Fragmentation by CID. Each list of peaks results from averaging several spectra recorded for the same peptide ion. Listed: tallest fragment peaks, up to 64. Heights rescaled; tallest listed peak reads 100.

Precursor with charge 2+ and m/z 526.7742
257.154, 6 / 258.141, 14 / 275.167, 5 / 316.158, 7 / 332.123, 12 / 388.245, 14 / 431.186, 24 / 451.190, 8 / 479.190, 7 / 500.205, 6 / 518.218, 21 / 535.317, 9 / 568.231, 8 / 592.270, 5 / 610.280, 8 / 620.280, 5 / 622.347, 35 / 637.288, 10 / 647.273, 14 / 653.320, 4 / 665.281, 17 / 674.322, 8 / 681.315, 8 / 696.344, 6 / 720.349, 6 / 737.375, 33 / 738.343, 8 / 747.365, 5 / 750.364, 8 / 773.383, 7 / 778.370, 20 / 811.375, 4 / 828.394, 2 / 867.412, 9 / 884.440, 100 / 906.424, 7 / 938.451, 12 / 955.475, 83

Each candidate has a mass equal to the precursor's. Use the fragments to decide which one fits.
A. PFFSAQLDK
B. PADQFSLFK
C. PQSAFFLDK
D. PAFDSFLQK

Option D.

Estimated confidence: 99%
Explained peaks:
257.154 → y2-H2O
258.141 → y2-NH3
275.167 → y2
316.158 → b3
431.186 → b4
500.205 → b5-H2O
518.218 → b5
535.317 → y4
622.347 → y5
637.288 → a6
647.273 → b6-H2O
665.281 → b6
720.349 → y6-NH3
737.375 → y6
750.364 → a7
778.370 → b7
867.412 → y7-NH3
884.440 → y7
906.424 → b8
938.451 → y8-NH3
955.475 → y8